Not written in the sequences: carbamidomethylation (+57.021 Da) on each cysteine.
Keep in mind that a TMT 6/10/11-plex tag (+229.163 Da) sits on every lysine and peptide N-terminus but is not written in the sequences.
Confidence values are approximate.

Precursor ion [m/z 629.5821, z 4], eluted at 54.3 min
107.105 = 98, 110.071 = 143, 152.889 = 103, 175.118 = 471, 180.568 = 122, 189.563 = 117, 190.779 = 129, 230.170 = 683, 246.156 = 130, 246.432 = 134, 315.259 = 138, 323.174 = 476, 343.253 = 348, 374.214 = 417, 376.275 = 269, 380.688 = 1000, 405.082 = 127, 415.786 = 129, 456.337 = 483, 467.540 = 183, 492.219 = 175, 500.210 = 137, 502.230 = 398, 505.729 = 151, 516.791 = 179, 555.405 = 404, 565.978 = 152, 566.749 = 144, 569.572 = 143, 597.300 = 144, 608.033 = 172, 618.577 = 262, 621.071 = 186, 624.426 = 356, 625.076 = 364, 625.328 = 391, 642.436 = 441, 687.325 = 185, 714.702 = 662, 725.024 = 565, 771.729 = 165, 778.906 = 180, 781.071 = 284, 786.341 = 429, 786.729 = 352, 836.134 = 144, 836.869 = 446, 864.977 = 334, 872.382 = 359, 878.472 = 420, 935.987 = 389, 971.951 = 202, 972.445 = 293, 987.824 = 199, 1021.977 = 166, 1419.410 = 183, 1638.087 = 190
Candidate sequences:
#1 ILVSLATGNREEGGEDRDQAR | 99%
Modified residues: only the fixed ones
Chemical formula: C100[13C]4H176N33[15N]O38
Theoretical neutral mass: 2514.2989 Da
Error: +0.1 ppm
Bond coverage: 11 of 20
Protein: Annexin (ANXA6, A0ABI7Y8N5)
Location: 567-587
Species: Felis catus
Measured neutral mass: 2514.299 Da
Order not fixed by the main ion series: L5-E11, G13-E15, R17-D18
Identified fragments: 175.12 (y1), 246.16 (y2), 374.21 (y3), 323.17 (y5^2), 380.69 (y6^2), 502.23 (y9^2), 566.75 (y10^2), 687.33 (y19^3), 725.02 (y20^3), 343.25 (b1), 456.34 (b2), 555.41 (b3), 642.44 (b4), 878.47 (b15^2), 935.99 (b16^2), 714.70 (b18^3), 781.07 (b20^3), 872.38 (y7-NH3), 786.34 (y14-NH3^2), 836.87 (y15-NH3^2), 971.95 (y18-H2O^2), 972.45 (y18-NH3^2), 1021.98 (y19-NH3^2), 624.43 (b4-H2O), 315.26 (a1), 625.08 (p-H2O^4), 625.33 (p-NH3^4), 230.17 (whole tag)

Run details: Derived from Felis catus. The sample: material: kidney medulla. Proteins were subjected to digestion with trypsin. Acquired on Orbitrap Fusion Lumos.